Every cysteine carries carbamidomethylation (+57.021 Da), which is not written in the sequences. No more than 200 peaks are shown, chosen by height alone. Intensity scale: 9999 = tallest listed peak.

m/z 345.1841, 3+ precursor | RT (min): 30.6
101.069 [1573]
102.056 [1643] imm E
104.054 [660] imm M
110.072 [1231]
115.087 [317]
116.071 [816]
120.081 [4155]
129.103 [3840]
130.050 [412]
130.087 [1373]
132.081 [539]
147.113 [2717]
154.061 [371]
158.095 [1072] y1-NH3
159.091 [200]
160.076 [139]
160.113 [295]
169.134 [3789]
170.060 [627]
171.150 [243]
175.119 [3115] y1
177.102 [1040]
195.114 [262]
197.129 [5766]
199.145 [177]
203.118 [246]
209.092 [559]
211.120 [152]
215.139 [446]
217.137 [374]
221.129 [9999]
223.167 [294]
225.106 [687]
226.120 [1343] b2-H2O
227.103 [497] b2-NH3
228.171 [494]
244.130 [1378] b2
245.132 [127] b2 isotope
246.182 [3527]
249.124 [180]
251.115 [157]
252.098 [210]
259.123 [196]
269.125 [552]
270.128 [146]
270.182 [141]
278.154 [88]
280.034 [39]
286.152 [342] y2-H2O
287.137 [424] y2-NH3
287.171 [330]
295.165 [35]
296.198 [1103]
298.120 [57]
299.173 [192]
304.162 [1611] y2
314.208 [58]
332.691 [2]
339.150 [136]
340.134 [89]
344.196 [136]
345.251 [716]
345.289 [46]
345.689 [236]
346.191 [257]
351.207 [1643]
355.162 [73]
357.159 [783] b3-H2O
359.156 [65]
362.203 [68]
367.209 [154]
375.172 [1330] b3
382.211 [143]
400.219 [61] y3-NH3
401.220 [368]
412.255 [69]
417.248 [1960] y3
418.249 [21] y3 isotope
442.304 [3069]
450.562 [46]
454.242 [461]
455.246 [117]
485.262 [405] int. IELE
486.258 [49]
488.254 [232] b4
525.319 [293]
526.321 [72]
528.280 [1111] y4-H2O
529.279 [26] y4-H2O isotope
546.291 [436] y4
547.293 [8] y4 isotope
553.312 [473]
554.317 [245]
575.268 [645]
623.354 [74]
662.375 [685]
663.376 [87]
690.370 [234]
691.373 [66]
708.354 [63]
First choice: DKMIELER (99%)
Molecular formula: C43H76N12O15S | Backbone bonds with an ion: 6 of 7 | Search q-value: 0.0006 | Source protein: ArgE/DapE family peptidase (HMPREF9195_02074, A0AA87TE75) | Location: 16-23 | Order taken from the database: D1-K2

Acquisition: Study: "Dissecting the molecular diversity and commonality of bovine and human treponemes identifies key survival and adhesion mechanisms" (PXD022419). Conditions of this sample: material: cell pellet. Digestion protease: trypsin. Acquisition instrument: Q Exactive.